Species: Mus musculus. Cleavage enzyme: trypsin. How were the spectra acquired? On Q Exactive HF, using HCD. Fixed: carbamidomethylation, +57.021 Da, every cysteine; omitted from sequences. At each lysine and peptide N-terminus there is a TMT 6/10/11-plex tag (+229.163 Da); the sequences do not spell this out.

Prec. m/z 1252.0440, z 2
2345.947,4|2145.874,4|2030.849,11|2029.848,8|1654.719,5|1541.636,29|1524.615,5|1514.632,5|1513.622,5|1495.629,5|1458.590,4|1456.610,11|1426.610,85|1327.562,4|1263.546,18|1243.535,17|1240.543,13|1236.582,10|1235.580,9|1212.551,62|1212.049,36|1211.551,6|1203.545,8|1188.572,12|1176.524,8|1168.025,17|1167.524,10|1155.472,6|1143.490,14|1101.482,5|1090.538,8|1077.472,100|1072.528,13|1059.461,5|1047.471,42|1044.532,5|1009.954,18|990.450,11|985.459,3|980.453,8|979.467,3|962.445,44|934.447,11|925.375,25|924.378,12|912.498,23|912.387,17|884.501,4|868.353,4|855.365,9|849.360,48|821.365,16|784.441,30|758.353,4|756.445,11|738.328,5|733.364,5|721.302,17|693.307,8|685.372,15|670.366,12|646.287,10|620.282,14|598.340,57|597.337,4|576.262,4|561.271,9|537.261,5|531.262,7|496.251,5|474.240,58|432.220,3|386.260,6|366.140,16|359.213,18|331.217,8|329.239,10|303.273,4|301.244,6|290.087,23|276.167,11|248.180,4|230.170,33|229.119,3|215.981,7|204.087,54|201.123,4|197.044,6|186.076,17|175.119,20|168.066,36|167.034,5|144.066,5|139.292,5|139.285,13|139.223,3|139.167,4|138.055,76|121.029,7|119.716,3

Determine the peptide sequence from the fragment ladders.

The precursor has m/z 1252.0440 and charge 2+, which gives a neutral mass of 2502.073 Da.

y series read C-terminus first; origin at water plus a proton (19.018):
y1 175.119: +156.101 = R
y3 432.220: +257.101 = a gap (could be A + W, or C(+57.02) + P, or E + Q, in either order)
y5 620.282: +188.062 = a gap (could be G + M, or S + T, in either order)
y6 733.364: +113.082 = L/I
y8 990.450: +257.086 = a gap (could be C(+57.02) + P, or E + Q, in either order)
y9 1047.471: +57.021 = G
y10 1176.524: +129.053 = E
y11 1263.546: +87.022 = S
y12 1426.610: +163.064 = Y
y13 1541.636: +115.026 = a mass that would fit D
y14 1654.719: +113.083 = L/I
y 2029.848: +375.129 = residues not identified by this step
Gap between the last y ion and the whole peptide (MH+): 473.23 = a gap (could be D + E, or M(+15.99) + P, after taking off the terminal +229.16, in either order)

The b ladder begins at 1.007 (a proton) and is read from the N-terminus:
b1 359.213: +358.206 = E with the terminal +229.16
b2 474.240: +115.027 = D
b3 561.271: +87.031 = S
b4 721.302: +160.031 = C(+57.02)
b5 849.360: +128.058 = Q
b6 962.445: +113.085 = L/I
b7 1077.472: +115.027 = a mass that would fit D
b8 1240.543: +163.071 = Y
b9 1327.562: +87.019 = S
b10 1456.610: +129.048 = E
b11 1513.622: +57.012 = G

These steps get as far as EDSCQL{115.027}YSEG{257.086}L{188.062}{257.101}R, leaving the gaps open. Any L could be I.

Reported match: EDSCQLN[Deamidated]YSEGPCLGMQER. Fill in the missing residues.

115.027: N[Deamidated], 115.027 by calculation
257.086: PC[Carbamidomethyl], 257.083 by calculation
188.062: GM, 188.062 by calculation
257.101: QE, 257.101 by calculation
The peptide's calculated mass is 2502.066 Da.

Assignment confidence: confident
Marked peaks: 175.119 is y1 | 230.170 is whole tag | 331.217 is a1 | 359.213 is b1 | 432.220 is y3 | 474.240 is b2 | 561.271 is b3 | 620.282 is y5 | 693.307 is a4 | 721.302 is b4 | 733.364 is y6 | 821.365 is a5 | 849.360 is b5 | 934.447 is a6 | 962.445 is b6 | 990.450 is y8 | 1047.471 is y9 | 1059.461 is b7-H2O | 1077.472 is b7 | 1176.524 is y10 | 1240.543 is b8 | 1243.535 is p-NH3^2 | 1263.546 is y11 | 1327.562 is b9 | 1426.610 is y12 | 1456.610 is b10 | 1495.629 is b11-H2O | 1513.622 is b11 | 1514.632 is b11+i | 1524.615 is y13-NH3 | 1541.636 is y13 | 1654.719 is y14 | 2029.848 is y17 | 2030.849 is y17+i